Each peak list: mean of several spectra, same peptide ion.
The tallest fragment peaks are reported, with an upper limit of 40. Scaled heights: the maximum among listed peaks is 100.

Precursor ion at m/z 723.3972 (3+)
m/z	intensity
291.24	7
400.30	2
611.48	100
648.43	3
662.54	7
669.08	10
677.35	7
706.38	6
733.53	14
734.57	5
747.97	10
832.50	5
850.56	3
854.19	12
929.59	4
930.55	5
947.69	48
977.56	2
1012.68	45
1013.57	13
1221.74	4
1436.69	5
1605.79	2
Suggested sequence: (itraq4)-ETSTIVGDGSTQDAVK(itraq4)K(itraq4)
Conf.: high, 90%
Chemical formula: C83[13C]9H158N23[15N]3O33 | Calculated mass: 2167.1698 Da | Backbone bonds with an ion: 7 of 16 | Protein's organism: Arabidopsis thaliana | Residues the ladder does not order: E1-S3, T4-G7, G9-D13
Peak assignments: 291.24 -> y1, 662.54 -> y3, 733.53 -> y4, 1221.74 -> y9, 611.48 -> y9²⁺, 669.08 -> y10²⁺, 854.19 -> y14²⁺, 832.50 -> b7, 1605.79 -> b15, 929.59 -> b8-H2O, 930.55 -> b16-H2O²⁺, 648.43 -> a5, 947.69 -> b8 or y16²⁺, 734.57 -> y4 M+1

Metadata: Sample: Arabidopsis thaliana. Frag. method: CID. Expect fragment mass errors of up to 0.5 m/z.